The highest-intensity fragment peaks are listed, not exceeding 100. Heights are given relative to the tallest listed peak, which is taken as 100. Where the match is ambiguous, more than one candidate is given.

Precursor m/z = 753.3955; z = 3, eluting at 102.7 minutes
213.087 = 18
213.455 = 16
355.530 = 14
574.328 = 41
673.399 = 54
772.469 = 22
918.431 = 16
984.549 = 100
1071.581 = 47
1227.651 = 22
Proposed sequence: LSGEAFGAGQLGVSPDVVSQIAR
Estimated confidence: probable
Also possible: -
Formula: C98H160N28O33 | Theoretical neutral mass: 2257.1703 Da | Protein match: UMP kinase (pyrH, A0ACD4B1L8) | Location: 14-36 | Neutral mass: 2257.165 Da | Stretches of unproven order: L1-Q10, L11-V13, P15-D16, S19-R23
Ions assigned:
574.33  y5
673.40  y6
772.47  y7
984.55  y9
1071.58  y10
918.43  b10
213.09  PD internal

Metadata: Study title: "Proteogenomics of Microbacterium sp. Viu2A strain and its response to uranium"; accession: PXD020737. Sample origin: Microbacterium sp. Sample conditions: strain: Viu2A. The proteins were cleaved with trypsin. The experiment used Q Exactive HF as its mass spectrometer.